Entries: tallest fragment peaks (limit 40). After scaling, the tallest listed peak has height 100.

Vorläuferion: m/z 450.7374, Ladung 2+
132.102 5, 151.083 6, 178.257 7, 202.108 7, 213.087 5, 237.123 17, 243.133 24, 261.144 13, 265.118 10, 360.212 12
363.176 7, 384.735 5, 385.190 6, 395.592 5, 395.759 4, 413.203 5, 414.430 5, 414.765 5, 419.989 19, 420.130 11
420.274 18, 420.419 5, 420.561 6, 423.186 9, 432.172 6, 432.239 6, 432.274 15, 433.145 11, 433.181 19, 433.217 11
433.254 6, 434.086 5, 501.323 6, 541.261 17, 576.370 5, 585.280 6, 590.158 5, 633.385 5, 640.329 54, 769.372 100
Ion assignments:
m/z 132.102: y_1
m/z 261.144: y_2
m/z 360.212: y_3
m/z 413.203: b_4
m/z 541.261: b_5
m/z 640.329: b_6
m/z 769.372: b_7
m/z 243.133: y_2-18
Rank 1: DVPTQVEL - weak, 55%; else SPDLGAVEL - very weak, 10%; else DPSLGVAEL - very weak, 5%
Neutral mass: 899.460 Da

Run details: The material is from Homo sapiens. Experimental condition: material: brain tumor tissue; clinical group: medulloblastoma; extract: HLA class I immunoprecipitation (W6/32). Which protease was used? None; the peptides were measured undigested. Which instrument and fragmentation? Orbitrap Fusion Lumos and CID.